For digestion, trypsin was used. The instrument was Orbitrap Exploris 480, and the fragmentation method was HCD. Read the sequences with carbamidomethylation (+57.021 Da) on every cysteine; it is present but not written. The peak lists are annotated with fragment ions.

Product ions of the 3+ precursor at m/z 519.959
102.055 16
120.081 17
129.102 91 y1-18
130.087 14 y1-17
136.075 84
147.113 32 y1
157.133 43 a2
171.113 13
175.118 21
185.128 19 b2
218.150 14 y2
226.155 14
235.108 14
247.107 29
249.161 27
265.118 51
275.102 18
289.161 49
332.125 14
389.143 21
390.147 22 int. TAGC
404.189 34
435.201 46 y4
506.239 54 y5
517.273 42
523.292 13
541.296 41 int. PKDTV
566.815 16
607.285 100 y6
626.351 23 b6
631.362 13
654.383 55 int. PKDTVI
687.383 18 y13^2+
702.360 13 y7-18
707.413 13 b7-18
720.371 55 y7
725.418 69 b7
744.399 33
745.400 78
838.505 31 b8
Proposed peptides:
* ALPKDTVILTAGCAK (near certain)
Molecular formula: C68H120N18O21S; Intensity explained: 55%; Bonds covered: 9 of 14; Protein match: Hydroxylamine reductase (hcp, A0A6N2UY24); Location: 421-435; Precursor neutral mass: 1556.855 Da